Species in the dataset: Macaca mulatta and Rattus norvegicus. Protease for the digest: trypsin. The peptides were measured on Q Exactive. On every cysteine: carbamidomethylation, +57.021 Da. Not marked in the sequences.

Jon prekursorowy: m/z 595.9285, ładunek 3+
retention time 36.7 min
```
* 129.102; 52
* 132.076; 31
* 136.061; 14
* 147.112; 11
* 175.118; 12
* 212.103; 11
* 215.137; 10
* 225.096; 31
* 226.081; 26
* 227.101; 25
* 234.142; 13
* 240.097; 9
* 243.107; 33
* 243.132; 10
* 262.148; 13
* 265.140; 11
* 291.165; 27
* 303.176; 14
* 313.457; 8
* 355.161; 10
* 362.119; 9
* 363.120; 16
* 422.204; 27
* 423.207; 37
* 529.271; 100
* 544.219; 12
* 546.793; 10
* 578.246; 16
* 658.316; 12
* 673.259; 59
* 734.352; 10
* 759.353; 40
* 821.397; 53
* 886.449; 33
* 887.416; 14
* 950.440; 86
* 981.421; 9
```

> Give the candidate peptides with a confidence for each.
1. SHATM[+15.9949]EPEQTEPEQR: 99%

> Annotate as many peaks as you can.
529.27 [y4], 673.26 [b6], 759.35 [y6], 225.10 [b2], 303.18 [y2], 887.42 [y7], 544.22 [b5], 175.12 [y1], 658.32 [y5], 265.14 [y4(2+)], 355.16 [int. PEQ]

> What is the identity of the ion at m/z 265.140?
The m/z 265.140 peak is y4(2+), meaning the last 4 residues (PEQR), charge 2+.